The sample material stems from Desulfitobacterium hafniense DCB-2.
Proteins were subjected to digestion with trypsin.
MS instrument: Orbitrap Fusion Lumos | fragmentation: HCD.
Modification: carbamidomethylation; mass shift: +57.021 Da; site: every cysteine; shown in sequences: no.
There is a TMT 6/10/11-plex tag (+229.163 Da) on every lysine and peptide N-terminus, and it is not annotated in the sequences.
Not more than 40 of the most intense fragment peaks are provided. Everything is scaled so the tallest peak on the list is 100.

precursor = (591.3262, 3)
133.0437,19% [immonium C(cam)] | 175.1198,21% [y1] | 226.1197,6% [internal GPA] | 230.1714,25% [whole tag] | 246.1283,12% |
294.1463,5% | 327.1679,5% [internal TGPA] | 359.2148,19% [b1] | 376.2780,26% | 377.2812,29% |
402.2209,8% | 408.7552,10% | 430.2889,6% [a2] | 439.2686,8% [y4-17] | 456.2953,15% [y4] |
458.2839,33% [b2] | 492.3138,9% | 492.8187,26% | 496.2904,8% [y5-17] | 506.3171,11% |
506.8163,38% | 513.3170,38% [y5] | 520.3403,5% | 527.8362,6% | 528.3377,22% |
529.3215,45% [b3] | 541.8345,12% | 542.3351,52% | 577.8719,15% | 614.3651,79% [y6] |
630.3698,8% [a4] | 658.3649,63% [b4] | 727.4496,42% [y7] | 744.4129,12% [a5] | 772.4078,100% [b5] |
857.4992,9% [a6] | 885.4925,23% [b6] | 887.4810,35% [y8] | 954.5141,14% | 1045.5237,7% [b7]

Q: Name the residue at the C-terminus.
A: R (arginine).

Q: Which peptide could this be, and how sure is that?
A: EVAENLCITGPALR
Certainty: secure

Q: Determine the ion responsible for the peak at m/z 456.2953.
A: The ion at m/z 456.2953 is y4, corresponding to the last 4 residues (PALR), charge 1+.

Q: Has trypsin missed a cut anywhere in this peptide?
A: No.

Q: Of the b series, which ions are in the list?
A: b1, b2, b3, b4, b5, b6 and b7.